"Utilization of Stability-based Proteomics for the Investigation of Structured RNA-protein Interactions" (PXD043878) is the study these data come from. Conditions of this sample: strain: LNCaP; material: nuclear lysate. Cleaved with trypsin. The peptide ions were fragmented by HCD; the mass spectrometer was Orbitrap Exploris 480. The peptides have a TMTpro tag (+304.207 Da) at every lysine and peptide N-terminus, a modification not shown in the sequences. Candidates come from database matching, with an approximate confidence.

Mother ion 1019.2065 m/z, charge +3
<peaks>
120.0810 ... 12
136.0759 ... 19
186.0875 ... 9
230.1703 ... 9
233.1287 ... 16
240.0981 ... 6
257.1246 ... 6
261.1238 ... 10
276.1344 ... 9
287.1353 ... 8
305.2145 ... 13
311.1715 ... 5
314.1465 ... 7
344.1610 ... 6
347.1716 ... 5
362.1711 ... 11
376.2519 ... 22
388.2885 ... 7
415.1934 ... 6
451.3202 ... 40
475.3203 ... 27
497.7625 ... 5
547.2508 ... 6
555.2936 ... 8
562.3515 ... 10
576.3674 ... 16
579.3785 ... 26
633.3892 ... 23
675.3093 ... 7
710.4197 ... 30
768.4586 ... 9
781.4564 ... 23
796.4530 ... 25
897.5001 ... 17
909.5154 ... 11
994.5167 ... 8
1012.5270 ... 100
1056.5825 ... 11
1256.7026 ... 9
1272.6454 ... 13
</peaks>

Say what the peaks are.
{"y1": 451.32, "y2": 579.38, "y3": 710.42, "y4": 781.46, "y5": 909.52, "y6": 1056.58, "y8": 1256.70, "b1": 376.25, "b2": 475.32, "b3": 576.37, "b4": 633.39, "b5": 796.45, "b6": 897.50, "b7": 1012.53, "b9": 1272.65, "y2-NH3": 562.35, "b7-H2O": 994.52, "a5": 768.46, "int GQ": 186.09, "int PY-CO": 233.13, "int QQ": 257.12, "int PY": 261.12, "int FQ": 276.13, "int TGQ": 287.14, "int GQQ": 314.15, "int PYT-H2O": 344.16, "int FQA": 347.17, "int PYT": 362.17, "int TGQQ": 415.19, "int PYTGQ": 547.25, "int PYTGQQ": 675.31, "F immonium": 120.08, "Y immonium": 136.08, "tag ion": 305.21}

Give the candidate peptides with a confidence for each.
AVTGYTDPYTGQQISLFQAMQK
Est. probability: 99%

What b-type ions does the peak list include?
b1, b2, b3, b4, b5, b6, b7 and b9.

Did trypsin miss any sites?
Zero missed sites.

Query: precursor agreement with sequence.
The error is -0.2 ppm relative to the theoretical m/z of 1019.2067.